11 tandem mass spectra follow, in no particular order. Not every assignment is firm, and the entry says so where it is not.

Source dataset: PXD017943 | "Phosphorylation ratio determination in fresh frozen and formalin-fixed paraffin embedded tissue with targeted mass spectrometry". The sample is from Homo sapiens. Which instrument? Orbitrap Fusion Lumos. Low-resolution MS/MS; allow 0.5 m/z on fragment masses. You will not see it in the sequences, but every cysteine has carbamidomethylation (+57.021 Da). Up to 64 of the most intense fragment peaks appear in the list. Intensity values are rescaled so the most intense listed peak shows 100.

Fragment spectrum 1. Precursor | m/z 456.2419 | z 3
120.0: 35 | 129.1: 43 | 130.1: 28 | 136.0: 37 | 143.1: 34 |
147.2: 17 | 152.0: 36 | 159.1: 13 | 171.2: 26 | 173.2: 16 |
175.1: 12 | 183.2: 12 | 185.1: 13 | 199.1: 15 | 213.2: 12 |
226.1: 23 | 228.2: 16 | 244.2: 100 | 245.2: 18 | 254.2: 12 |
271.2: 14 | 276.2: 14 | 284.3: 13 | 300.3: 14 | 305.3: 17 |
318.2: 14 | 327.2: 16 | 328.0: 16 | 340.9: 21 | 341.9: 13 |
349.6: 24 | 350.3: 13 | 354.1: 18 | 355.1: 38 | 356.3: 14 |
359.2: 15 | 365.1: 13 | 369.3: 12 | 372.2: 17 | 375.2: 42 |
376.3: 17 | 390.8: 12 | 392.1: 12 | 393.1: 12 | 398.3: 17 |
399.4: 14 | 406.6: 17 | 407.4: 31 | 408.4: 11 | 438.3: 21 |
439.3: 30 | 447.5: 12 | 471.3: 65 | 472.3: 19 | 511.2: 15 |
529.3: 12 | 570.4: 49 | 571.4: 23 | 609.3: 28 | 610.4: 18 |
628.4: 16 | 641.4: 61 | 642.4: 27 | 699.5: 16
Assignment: FKS[Phospho]PSVAVVQPK
Posterior probability: 0.90
Close rivals: FKSPS[Phospho]VAVVQPK [0.05]
Precursor mass error: -1.4 ppm
Neutral mass: 1365.704 Da
Assignments, assuming the first: imm. F 120.0 | y1-H2O+ 129.1 | y1+ 147.2 | b3-H3PO4++ 173.2 | y2+ 244.2 | b2+ 276.2 | b7-H3PO4++ 350.3 | y3+ 372.2 | y11+++ 407.4 | y4+ 471.3 | y4+ iso1 472.3 | b5-H3PO4+ 529.3 | y5+ 570.4 | y5+ iso1 571.4 | b5-H2O+ 609.3 | b6-H3PO4+ 628.4 | y6+ 641.4 | y6+ iso1 642.4

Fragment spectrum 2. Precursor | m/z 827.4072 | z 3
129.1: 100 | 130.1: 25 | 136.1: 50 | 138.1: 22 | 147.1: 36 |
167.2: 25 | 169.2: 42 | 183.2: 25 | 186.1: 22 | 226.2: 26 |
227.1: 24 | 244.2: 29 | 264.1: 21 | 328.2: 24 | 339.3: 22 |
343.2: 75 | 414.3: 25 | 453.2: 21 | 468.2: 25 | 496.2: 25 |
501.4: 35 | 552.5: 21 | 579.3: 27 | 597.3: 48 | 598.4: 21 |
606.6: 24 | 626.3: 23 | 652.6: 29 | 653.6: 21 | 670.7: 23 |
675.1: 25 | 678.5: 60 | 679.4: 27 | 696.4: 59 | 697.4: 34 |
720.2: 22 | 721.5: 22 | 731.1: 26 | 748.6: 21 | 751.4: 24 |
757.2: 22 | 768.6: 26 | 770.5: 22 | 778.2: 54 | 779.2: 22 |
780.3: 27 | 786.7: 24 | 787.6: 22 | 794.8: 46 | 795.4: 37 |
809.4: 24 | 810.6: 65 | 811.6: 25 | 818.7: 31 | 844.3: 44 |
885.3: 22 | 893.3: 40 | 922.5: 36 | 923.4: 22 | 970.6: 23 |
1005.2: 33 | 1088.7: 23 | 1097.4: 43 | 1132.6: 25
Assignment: DQDHTVPEPLKNES[Phospho]PVISAPVK
Posterior probability: 0.99
Precursor mass error: +0.1 ppm
Neutral mass: 2479.200 Da
Assignments: y1-H2O+ 129.1 | y1+ 147.1 | b2-H2O+ 226.2 | b2+ 244.2 | y3+ 343.2 | y4+ 414.3 | a4+ 468.2 | b4+ 496.2 | y5+ 501.4 | b5-H2O+ 579.3 | b5+ 597.3 | b5+ iso1 598.4 | y12++ 675.1 | b6+ 696.4 | b6+ iso1 697.4 | y14-H3PO4++ 731.1 | y14++ 780.3 | p-H3PO4+++ 794.8 | y8+ 810.6 | y8+ iso1 811.6 | y16-H3PO4++ or y15++ 844.3 | b16-H3PO4++ 885.3 | y16++ 893.3 | b8+ 922.5 | b8+ iso1 923.4 | b10+ 1132.6

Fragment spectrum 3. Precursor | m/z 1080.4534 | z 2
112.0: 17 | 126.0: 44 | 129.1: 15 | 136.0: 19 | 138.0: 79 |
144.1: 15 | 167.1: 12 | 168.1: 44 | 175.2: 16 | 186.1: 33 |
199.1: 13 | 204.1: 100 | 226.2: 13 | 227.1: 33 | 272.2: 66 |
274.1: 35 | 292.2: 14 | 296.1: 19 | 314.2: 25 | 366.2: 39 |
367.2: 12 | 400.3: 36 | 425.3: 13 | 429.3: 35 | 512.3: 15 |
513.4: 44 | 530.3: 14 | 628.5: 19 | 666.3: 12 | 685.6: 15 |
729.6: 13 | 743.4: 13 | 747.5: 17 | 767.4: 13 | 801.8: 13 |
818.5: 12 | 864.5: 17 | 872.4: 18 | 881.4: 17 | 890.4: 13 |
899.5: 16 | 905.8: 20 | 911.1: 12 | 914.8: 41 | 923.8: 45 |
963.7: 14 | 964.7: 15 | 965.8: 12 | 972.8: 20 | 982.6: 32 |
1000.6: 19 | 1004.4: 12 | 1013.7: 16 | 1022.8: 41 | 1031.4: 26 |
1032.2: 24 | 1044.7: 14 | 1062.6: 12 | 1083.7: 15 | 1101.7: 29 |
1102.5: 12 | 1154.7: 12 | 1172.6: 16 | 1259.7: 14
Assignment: ESPESDTGSATTSS[Phospho]DDIKPR
Posterior probability: 0.70
Close rivals: ESPESDTGSATTS[Phospho]SDDIKPR [0.20]; ESPESDTGSATT[Phospho]SSDDIKPR [0.05]
Neutral mass: 2158.892 Da
Assignments, assuming the first: y1+ 175.2 | b2-H2O+ 199.1 | y2+ 272.2 | b3-H2O+ 296.1 | b3+ 314.2 | y3+ 400.3 | b4-H2O+ 425.3 | b5-H2O+ 512.3 | y4+ 513.4 | b5+ 530.3 | y5+ 628.5 | y6+ 743.4 | b9-H2O+ 872.4 | b9+ 890.4 | y8-H3PO4+ 899.5 | y18-H3PO4++ or y17++ 923.8 | y18++ 972.8 | y9-H3PO4+ 1000.6 | p-H3PO4++ 1031.4 | b11+ 1062.6 | y10-H3PO4+ 1101.7 | y10-H3PO4+ iso1 1102.5 | y11-H3PO4+ 1172.6 | y12-H3PO4+ 1259.7

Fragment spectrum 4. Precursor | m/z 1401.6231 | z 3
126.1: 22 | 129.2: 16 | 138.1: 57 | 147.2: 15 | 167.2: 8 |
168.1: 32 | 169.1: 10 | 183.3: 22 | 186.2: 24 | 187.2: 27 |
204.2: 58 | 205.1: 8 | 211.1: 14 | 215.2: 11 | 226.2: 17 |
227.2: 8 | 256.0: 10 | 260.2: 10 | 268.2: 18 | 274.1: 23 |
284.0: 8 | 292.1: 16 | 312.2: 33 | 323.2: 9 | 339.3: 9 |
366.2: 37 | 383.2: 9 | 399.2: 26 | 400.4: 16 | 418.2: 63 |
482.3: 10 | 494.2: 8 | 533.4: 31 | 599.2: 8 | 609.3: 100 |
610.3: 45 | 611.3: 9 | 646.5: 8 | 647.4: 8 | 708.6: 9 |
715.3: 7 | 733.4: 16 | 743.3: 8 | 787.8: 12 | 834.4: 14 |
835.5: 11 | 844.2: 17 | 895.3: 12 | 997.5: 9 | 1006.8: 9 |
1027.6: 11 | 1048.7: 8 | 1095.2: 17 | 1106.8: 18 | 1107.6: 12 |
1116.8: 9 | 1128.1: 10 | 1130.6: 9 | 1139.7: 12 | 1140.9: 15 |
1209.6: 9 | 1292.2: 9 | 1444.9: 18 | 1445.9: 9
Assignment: unidentified
Neutral mass: 4201.847 Da

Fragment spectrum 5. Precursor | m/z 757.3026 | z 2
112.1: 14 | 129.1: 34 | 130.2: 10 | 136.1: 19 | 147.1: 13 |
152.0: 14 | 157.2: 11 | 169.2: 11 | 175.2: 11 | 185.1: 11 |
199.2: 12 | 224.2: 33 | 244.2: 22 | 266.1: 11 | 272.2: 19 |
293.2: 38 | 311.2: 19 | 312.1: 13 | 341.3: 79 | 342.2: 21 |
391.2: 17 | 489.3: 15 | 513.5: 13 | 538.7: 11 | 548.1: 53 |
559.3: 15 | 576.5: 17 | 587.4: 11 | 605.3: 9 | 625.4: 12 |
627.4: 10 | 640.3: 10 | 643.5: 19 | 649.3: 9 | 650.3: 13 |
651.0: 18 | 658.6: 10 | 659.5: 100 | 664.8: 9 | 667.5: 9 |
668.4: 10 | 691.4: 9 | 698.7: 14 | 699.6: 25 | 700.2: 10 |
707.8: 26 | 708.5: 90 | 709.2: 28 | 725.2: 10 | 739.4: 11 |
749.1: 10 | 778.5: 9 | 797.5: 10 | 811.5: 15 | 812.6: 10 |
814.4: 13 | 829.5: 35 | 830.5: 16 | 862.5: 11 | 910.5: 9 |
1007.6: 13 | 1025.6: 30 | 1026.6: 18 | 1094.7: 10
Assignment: S[Phospho]PGS[Phospho]PVGEGTGSPPK
Posterior probability: 0.95
Precursor mass error: +0.5 ppm
Neutral mass: 1512.591 Da
Assignments: y1-H2O+ 129.1 | y1+ 147.1 | b3-H3PO4+ 224.2 | y2+ 244.2 | y3+ 341.3 | b4-H3PO4+ 391.2 | b4+ 489.3 | y11++ 513.5 | y12-H3PO4++ 548.1 | b6-H3PO4+ 587.4 | y7+ 643.5 | p-H3PO4++ 708.5 | y9-H2O+ 811.5 | y9-H2O+ iso1 812.6 | y9+ 829.5 | y9+ iso1 830.5 | y10-H2O+ 910.5 | y11-H2O+ 1007.6 | y11+ 1025.6 | y11+ iso1 1026.6 | y12-H3PO4+ 1094.7

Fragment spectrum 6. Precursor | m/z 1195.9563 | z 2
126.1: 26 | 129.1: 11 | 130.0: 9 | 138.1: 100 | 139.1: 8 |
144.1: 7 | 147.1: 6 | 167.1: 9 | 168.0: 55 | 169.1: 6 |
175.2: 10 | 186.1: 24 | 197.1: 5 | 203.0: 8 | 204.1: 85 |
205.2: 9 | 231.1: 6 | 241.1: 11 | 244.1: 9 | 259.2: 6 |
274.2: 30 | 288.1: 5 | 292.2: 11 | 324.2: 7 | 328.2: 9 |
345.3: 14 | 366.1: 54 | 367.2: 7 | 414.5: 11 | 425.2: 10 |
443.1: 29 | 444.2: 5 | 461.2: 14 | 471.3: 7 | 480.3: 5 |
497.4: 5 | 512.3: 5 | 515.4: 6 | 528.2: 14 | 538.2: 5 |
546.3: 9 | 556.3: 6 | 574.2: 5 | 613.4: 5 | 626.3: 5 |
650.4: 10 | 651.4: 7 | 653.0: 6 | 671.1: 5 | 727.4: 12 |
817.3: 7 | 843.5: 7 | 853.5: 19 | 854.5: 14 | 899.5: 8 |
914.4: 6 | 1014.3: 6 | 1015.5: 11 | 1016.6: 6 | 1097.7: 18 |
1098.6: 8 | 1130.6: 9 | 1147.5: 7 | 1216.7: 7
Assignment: EESDIDQNQSDDGDTETS[Phospho]PTK
Posterior probability: 0.95
Precursor mass error: +2.6 ppm
Neutral mass: 2389.898 Da
Assignments: y1-H2O+ 129.1 | y1+ 147.1 | b2-H2O+ 241.1 | b2+ 259.2 | b3-H2O+ or y3-NH3+ 328.2 | y3+ 345.3 | y4-H3PO4+ 414.5 | b4-H2O+ 443.1 | b4-H2O+ iso1 444.2 | b4+ 461.2 | y4+ 512.3 | y5-H3PO4+ 515.4 | a5+ 546.3 | b5-H2O+ 556.3 | b5+ 574.2 | y5+ 613.4 | b6-H2O+ 671.1 | b7+ 817.3 | y7+ 843.5 | b8-NH3+ 914.4 | y9+ 1015.5 | y9+ iso1 1016.6 | y10+ 1130.6 | y11-H3PO4+ 1147.5

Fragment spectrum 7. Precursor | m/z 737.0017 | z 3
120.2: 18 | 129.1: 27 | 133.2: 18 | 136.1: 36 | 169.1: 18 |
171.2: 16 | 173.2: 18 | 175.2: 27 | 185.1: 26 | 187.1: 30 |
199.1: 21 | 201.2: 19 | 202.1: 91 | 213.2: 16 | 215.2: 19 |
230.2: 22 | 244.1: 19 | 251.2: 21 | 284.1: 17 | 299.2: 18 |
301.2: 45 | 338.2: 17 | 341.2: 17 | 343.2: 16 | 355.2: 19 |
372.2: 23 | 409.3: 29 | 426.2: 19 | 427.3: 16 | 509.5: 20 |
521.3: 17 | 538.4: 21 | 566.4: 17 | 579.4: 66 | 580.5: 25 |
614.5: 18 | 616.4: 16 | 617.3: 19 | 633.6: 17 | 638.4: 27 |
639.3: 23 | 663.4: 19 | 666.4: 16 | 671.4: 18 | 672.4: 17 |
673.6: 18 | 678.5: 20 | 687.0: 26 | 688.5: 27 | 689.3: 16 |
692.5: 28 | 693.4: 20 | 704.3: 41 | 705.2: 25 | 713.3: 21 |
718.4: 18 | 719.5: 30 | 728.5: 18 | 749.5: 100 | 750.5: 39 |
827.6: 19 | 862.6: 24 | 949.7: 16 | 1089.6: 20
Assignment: SNVASSAACSSAS[Phospho]SLGLGLAYR
Posterior probability: 0.45
Close rivals: SNVASSAACSS[Phospho]ASSLGLGLAYR [0.25]; SNVASSAACS[Phospho]SASSLGLGLAYR [0.15]; SNVASSAACSSASS[Phospho]LGLGLAYR [0.10]
Neutral mass: 2207.983 Da
Assignments, assuming the first: imm. Y 136.1 | y1+ 175.2 | b2-NH3+ 185.1 | b2+ 202.1 | b3-NH3+ 284.1 | b3+ 301.2 | y2+ 338.2 | b4+ 372.2 | y3+ 409.3 | b12-H2O++ 538.4 | y5+ 579.4 | y5+ iso1 580.5 | b7+ 617.3 | b8-NH3+ 671.4 | y6+ 692.5 | p-H3PO4+++ 704.3 | y7+ 749.5 | y7+ iso1 750.5 | y8+ 862.6 | y9+ 949.7 | y11-H3PO4+ 1089.6

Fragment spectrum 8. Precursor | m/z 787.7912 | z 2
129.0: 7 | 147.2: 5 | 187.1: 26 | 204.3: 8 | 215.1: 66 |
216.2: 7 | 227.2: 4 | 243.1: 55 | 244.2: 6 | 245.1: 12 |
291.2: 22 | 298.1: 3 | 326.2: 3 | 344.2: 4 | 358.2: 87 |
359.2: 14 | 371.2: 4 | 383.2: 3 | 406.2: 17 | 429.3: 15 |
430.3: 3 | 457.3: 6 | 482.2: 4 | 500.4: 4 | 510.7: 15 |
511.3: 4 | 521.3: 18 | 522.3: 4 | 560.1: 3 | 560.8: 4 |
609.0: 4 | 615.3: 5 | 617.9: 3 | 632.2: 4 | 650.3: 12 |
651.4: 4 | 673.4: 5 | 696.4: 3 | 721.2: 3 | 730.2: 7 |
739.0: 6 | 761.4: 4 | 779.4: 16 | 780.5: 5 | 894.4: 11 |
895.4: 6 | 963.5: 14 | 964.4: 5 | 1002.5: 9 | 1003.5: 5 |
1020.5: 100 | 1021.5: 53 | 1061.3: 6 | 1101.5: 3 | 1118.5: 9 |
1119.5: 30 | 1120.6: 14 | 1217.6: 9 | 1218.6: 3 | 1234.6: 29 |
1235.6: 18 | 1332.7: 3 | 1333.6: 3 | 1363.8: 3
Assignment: IEDVGS[Phospho]DEEDDSGK
Posterior probability: 0.99
Precursor mass error: +0.6 ppm
Neutral mass: 1573.568 Da
Assignments: y1+ 147.2 | y2-NH3+ 187.1 | y2+ 204.3 | a2+ 215.1 | b2+ 243.1 | y3+ 291.2 | b3+ 358.2 | b3+ iso1 359.2 | y4+ 406.2 | a4+ 429.3 | b4+ 457.3 | y9-H3PO4++ 482.2 | y10-H3PO4++ 510.7 | y5+ 521.3 | y5+ iso1 522.3 | y12-H3PO4++ 617.9 | y6-H2O+ 632.2 | y6+ 650.3 | y6+ iso1 651.4 | y7-H2O+ 761.4 | y8+ 894.4 | y8+ iso1 895.4 | y9-H3PO4+ 963.5 | y9-H3PO4+ iso1 964.4 | y10-H3PO4+ 1020.5 | y10-H3PO4+ iso1 1021.5 | y9+ 1061.3 | y10+ 1118.5 | y11-H3PO4+ 1119.5 | y11-H3PO4+ iso1 1120.6 | y11+ 1217.6 | y11+ iso1 1218.6 | y12-H3PO4+ 1234.6 | y12-H3PO4+ iso1 1235.6

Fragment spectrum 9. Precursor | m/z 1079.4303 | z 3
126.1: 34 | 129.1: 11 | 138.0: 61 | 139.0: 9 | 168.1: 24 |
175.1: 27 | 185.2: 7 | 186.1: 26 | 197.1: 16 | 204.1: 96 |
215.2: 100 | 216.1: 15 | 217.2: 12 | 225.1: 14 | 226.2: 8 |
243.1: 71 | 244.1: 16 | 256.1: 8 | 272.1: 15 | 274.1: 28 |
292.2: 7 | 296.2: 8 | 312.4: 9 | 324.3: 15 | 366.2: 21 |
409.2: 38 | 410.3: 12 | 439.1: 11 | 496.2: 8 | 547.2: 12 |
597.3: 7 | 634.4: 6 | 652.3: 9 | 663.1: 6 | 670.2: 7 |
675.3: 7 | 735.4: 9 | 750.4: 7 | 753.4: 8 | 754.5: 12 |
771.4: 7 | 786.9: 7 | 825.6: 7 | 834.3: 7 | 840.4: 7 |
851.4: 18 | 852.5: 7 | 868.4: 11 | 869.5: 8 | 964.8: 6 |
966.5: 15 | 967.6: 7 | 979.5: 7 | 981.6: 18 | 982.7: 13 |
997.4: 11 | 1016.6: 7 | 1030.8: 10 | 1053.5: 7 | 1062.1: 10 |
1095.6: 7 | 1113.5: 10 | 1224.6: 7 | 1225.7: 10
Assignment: unidentified
Neutral mass: 3235.269 Da

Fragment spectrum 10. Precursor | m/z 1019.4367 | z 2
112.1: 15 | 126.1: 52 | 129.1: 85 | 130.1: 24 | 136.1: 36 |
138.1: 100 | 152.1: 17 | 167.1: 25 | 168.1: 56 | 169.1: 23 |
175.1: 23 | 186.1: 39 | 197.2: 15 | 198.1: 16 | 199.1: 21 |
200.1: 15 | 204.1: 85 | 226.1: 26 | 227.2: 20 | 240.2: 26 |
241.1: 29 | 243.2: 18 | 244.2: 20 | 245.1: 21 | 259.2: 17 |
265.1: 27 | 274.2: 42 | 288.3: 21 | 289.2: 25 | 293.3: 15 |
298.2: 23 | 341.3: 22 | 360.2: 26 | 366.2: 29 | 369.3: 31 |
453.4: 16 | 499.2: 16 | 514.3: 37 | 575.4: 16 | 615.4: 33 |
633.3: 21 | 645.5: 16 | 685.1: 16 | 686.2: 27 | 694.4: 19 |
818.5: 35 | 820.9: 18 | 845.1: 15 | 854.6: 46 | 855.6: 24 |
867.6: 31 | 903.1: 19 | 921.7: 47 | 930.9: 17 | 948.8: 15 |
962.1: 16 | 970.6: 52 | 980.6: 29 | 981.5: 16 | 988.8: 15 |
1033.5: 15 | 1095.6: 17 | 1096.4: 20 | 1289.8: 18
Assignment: GNKS[Phospho]PSPPDGS[Phospho]PAATPEIR
Posterior probability: 0.60
Close rivals: GNKS[Phospho]PS[Phospho]PPDGSPAATPEIR [0.35]; GNKSPS[Phospho]PPDGS[Phospho]PAATPEIR [0.05]
Neutral mass: 2036.859 Da
Assignments, assuming the first: y1+ 175.1 | y2+ 288.3 | b4-H3PO4+ 369.3 | y4+ 514.3 | y5+ 615.4 | b6-H2O+ 633.3 | y6+ 686.2 | y13++ 694.4 | y8+ 854.6 | y8+ iso1 855.6 | p-H3PO4++ 970.6 | y10-H3PO4+ 980.6 | y10-H3PO4+ iso1 981.5 | y11-H3PO4+ 1095.6 | y13-H3PO4+ 1289.8

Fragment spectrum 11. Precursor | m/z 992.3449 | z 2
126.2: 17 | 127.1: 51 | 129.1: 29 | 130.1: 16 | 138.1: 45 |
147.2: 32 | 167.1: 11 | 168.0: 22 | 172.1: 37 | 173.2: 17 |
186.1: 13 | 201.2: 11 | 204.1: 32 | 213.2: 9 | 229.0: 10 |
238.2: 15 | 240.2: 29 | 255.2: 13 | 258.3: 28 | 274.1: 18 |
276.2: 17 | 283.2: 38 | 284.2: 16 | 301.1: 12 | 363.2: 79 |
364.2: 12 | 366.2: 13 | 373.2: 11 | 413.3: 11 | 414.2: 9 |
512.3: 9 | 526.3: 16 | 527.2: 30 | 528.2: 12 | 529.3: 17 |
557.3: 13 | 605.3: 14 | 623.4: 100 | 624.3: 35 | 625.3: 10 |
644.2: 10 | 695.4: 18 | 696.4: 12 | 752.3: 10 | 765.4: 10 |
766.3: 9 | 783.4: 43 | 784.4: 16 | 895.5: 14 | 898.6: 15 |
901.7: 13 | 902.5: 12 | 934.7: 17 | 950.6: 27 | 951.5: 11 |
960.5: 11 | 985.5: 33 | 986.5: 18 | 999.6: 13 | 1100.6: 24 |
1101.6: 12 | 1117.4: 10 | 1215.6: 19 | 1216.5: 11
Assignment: GS[Phospho]LDSDNDDSDCPYSEK
Posterior probability: 0.70
Close rivals: GSLDS[Phospho]DNDDSDCPYSEK [0.30]
Neutral mass: 1982.675 Da
Assignments, assuming the first: b2-H3PO4+ 127.1 | y1-H2O+ 129.1 | y1+ 147.2 | b3-H3PO4+ 240.2 | y2-H2O+ 258.3 | y2+ 276.2 | y3+ 363.2 | y3+ iso1 364.2 | a5+ 512.3 | y4+ 526.3 | b6-H3PO4+ 557.3 | y5+ 623.4 | y5+ iso1 624.3 | b7-NH3+ 752.3 | y6-H2O+ 765.4 | y6+ 783.4 | y6+ iso1 784.4 | y7+ 898.6 | y8+ 985.5 | y8+ iso1 986.5 | y9+ 1100.6 | y9+ iso1 1101.6 | y10+ 1215.6 | y10+ iso1 1216.5